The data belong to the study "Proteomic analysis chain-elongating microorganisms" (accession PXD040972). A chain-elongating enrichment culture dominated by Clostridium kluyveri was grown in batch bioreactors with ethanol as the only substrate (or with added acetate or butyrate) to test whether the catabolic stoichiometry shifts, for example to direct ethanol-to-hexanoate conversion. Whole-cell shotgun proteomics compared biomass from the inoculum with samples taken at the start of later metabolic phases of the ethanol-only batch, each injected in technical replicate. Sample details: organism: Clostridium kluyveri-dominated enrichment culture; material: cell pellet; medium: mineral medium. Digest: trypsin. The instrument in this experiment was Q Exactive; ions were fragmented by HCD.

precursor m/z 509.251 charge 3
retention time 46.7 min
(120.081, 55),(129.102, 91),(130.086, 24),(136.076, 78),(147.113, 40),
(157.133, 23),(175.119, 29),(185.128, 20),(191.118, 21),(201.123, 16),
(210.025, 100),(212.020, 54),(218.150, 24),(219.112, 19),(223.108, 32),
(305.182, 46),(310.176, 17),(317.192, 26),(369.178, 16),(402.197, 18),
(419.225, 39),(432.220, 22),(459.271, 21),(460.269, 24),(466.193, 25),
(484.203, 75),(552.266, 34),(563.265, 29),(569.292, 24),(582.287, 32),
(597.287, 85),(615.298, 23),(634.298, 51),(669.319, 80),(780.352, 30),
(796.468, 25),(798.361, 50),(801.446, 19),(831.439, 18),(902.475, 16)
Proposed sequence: EEKDLLESYNSAK
Reliability: 99%
Chemical formula: C65H104N16O26; Calculated mass: 1524.7308 Da; Bonds covered: 8 of 12; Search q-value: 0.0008; Order taken from the database: E1-L5
Fragment annotation:
y1-H2O	129.102
y1-NH3	130.086
immonium Y	136.076
y1	147.113
y2-NH3	201.123
y2	218.150
y3	305.182
b3-H2O	369.178
y4-NH3	402.197
y4	419.225
b4-H2O	484.203
y5	582.287
b5-H2O	597.287
b5	615.298
y6	669.319
y7-H2O	780.352
y7	798.361